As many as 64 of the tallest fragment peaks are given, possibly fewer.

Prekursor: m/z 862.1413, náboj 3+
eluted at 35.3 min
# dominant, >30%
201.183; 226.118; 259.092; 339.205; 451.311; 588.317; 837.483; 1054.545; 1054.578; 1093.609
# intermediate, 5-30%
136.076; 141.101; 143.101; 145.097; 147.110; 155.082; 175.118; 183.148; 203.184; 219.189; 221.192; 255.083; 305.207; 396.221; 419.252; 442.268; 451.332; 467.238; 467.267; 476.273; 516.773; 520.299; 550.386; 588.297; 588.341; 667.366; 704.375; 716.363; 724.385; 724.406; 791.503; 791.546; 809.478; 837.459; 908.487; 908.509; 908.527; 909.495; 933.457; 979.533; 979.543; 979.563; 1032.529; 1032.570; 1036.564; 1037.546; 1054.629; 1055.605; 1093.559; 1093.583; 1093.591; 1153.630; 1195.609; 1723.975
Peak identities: 175.12 = y1, 396.22 = GPLQ internal, 419.25 = b1, 520.30 = b2, 667.37 = b3, 716.36 = y7, 724.39 = b4, 908.51 = b6, 979.54 = b7, 1036.56 = b8, 1054.55 = y10, 1093.59 = b9, 1153.63 = y11
Assignment: [+304.2054]-NTFGLAAGGPLQVPQLQPGTSAR - 99%
Chemical formula: C107[13C]7H186N33[15N]O34 | Theoretical neutral mass: 2583.4076 Da | Precursor error: -2.1 ppm | Matched intensity: 19% | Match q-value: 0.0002 | Measured neutral mass: 2583.402 Da

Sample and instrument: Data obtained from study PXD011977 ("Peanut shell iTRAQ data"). The sample analysed here came from Arachis hypogaea. Digest: trypsin. Measured on TripleTOF 5600.